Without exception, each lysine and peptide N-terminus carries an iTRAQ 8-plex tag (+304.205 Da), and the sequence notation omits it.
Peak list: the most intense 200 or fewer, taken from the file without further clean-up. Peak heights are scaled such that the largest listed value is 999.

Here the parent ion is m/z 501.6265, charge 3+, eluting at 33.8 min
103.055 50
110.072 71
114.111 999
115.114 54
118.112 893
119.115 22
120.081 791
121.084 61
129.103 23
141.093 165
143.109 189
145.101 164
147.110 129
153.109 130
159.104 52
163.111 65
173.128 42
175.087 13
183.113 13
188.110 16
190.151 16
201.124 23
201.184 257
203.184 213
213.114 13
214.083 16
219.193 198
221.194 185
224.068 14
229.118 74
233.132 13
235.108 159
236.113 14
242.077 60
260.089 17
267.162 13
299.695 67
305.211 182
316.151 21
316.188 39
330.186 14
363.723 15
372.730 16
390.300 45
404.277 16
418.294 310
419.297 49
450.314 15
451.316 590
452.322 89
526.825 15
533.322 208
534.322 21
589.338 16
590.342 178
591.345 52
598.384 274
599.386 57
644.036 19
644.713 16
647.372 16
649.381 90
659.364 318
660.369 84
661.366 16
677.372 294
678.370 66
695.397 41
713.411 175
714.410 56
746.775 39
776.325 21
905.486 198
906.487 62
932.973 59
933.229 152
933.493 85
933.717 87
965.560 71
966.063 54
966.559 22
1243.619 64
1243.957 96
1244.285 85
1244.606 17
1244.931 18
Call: IDGSLDFK 99%
Modifications: only the fixed ones | Calculated mass: 1501.8602 Da | Mass error: -1.7 ppm | Backbone bonds with an ion: 7 of 7 | Neutral mass: 1501.858 Da | Residues the ladder does not order: none
Assignments: 114.111 reporter; 115.114 reporter; 118.112 reporter; 119.115 reporter; 173.128 int(SL-CO); 183.113 int(SL-H2O); 201.124 int(SL); 229.118 int(LD); 242.077 int(DGS-H2O); 260.089 int(DGS); 299.695 y2++; 305.211 whole tag; 316.151 int(SLD); 390.300 a1+; 418.294 b1+; 419.297 b1+ iso1; 451.316 y1+; 452.322 y1+ iso1; 533.322 b2+; 534.322 b2+ iso1; 590.342 b3+; 591.345 b3+ iso1; 598.384 y2+; 599.386 y2+ iso1; 649.381 a4+; 659.364 b4-H2O+; 660.369 b4-H2O+ iso1; 661.366 b4-H2O+ iso2; 677.372 b4+; 678.370 b4+ iso1; 695.397 y3-H2O+; 713.411 y3+; 714.410 y3+ iso1; 905.486 b6+; 906.487 b6+ iso1

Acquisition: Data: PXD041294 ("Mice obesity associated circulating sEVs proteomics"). The protease used was trypsin. Data acquired on Q Exactive.